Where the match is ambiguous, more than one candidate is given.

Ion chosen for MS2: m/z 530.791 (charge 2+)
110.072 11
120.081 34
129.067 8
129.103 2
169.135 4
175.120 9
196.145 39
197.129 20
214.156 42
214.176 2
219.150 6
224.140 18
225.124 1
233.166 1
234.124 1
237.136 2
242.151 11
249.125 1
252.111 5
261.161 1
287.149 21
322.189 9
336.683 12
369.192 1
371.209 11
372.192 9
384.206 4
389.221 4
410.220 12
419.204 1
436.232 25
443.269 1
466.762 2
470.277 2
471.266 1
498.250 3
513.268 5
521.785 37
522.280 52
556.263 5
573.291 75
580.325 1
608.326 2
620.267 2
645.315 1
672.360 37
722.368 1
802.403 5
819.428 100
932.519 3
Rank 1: QIFVHNFR
Match probability: 99%
Chemical formula: C50H73N15O11 | Theoretical neutral mass: 1059.5614 Da | Matched intensity: 86% | Observed mass: 1059.567 Da | Order taken from the database: none
Assigned peaks: 110.072 = immonium H, 120.081 = immonium F, 175.120 = y1, 214.156 = a2, 224.140 = b2-18, 225.124 = b2-17, 233.166 = int. IF-28, 237.136 = int. VH, 242.151 = b2, 252.111 = int. HN, 261.161 = int. IF, 287.149 = y4^2+, 322.189 = y2, 336.683 = y5^2+, 371.209 = b3-18, 372.192 = b3-17, 384.206 = int. FVH, 389.221 = b3, 410.220 = y6^2+, 419.204 = y3-17, 436.232 = y3, 466.762 = y7^2+, 470.277 = b4-18, 471.266 = b4-17, 498.250 = int. FVHN, 521.785 = precursor-18^2+, 522.280 = precursor-17^2+, 556.263 = y4-17, 573.291 = y4, 608.326 = b5-17, 672.360 = y5, 722.368 = b6-17, 802.403 = y6-17, 819.428 = y6, 932.519 = y7

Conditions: This sample is of Homo sapiens origin. The digesting enzyme was trypsin. Acquired with HCD fragmentation.